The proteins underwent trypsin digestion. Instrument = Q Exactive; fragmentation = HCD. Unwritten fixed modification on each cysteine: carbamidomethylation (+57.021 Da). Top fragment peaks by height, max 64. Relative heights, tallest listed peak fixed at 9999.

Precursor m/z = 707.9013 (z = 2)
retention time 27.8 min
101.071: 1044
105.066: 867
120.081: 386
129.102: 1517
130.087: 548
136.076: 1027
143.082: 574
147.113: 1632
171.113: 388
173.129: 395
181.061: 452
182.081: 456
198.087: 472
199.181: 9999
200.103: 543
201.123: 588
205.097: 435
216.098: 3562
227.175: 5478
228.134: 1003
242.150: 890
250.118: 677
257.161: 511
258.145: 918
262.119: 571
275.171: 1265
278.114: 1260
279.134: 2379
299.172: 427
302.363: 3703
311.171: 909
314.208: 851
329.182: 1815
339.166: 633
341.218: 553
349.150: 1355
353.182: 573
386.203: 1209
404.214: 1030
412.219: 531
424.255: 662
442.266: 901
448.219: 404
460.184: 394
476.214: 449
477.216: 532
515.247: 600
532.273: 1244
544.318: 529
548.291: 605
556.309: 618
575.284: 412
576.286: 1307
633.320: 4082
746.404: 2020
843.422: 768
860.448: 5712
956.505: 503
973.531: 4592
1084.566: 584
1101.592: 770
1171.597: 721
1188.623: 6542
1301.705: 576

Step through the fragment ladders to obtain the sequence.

The precursor ion (m/z 707.9013, charge 2+) has a neutral mass of 1413.788 Da.

Stepping through the y ions from the C-terminus, beginning from water plus a proton (19.018):
y1 147.113: +128.095 = K
y2 275.171: +128.058 = Q
y3 404.214: +129.043 = E
y4 532.273: +128.059 = Q
y5 633.320: +101.047 = T
y6 746.404: +113.084 = L/I
y7 860.448: +114.044 = N
y8 973.531: +113.083 = L/I
y9 1101.592: +128.061 = Q
y10 1188.623: +87.031 = S
y11 1301.705: +113.082 = L/I
The gap from the last y ion to the whole peptide (MH+) is 113.09, which corresponds to L/I

From a start of one proton (1.007), the b ions read from the N-terminal end:
b2 227.175: +226.168 = a mass that would fit L/I + L/I
b3 314.208: +87.033 = S
b4 442.266: +128.058 = Q

The peptide that matches is ILSQLNLTQEQK, with a calculated mass of 1413.783 Da. The mass differences alone cannot distinguish L from I.

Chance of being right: 99%
Matched peaks: 147.113 = y(1), 275.171 = y(2), 404.214 = y(3), 532.273 = y(4), 633.320 = y(5), 746.404 = y(6), 860.448 = y(7), 973.531 = y(8), 1101.592 = y(9), 1188.623 = y(10), 1301.705 = y(11), 227.175 = b(2), 314.208 = b(3), 442.266 = b(4), 129.102 = y(1)-H2O, 130.087 = y(1)-NH3, 257.161 = y(2)-H2O, 258.145 = y(2)-NH3, 386.203 = y(3)-H2O, 515.247 = y(4)-NH3, 843.422 = y(7)-NH3, 956.505 = y(8)-NH3, 1084.566 = y(9)-NH3, 1171.597 = y(10)-NH3, 424.255 = b(4)-H2O, 199.181 = a(2), 173.129 = int LS-CO, 198.087 = int SQ-H2O, 201.123 = int LS, 216.098 = int SQ, 228.134 = int LN, 242.150 = int QL, 311.171 = int LSQ-H2O, 329.182 = int LSQ, 341.218 = int LNL, 101.071 = Imm-Q